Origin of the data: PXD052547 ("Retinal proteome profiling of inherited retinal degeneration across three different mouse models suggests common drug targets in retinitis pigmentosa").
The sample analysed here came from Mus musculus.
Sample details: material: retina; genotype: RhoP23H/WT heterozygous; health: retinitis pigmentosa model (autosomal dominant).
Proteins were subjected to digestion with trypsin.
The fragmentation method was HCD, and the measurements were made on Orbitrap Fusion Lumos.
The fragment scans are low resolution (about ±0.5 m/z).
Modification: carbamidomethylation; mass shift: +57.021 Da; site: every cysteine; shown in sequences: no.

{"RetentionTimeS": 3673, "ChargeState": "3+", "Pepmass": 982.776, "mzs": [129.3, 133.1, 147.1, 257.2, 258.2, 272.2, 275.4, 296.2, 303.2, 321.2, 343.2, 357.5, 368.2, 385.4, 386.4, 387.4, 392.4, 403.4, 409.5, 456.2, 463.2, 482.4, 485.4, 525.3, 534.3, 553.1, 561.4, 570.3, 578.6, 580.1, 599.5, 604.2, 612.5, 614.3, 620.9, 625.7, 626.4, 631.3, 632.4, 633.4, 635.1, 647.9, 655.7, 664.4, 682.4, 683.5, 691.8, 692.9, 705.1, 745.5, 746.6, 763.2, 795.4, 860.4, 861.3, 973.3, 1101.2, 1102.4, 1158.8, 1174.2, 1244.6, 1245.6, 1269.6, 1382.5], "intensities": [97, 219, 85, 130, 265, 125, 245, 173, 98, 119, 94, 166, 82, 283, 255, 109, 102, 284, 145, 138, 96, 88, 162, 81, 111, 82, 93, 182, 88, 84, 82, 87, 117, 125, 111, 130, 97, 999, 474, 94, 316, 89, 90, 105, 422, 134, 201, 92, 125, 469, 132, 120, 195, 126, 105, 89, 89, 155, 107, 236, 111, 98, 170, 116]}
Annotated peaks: y1 = 147.1 | y2-H2O = 257.2 | y2-NH3 = 258.2 | y2 = 275.4 | b3 = 296.2 | y3-H2O = 385.4 | y3 = 403.4 | b4 = 409.5 | a6 = 525.3 | y4 = 534.3 | b12^2+ = 570.3 | y5 = 631.3 | y5 13C = 632.4 | b13^2+ = 635.1 | b7-H2O = 664.4 | b7 = 682.4 | b7 13C = 683.5 | b14^2+ = 691.8 | y6 = 745.5 | y6 13C = 746.6 | b8 = 795.4 | y7 = 860.4 | b21^2+ = 1101.2 | y9 = 1102.4 | y11 = 1244.6 | y11 13C = 1245.6
Peptide candidates:
- ASHLGSELGGTEELCCAAELDNPMQQK selected as M+1 45%
Measured neutral mass: 2945.306 Da (M+1 peak)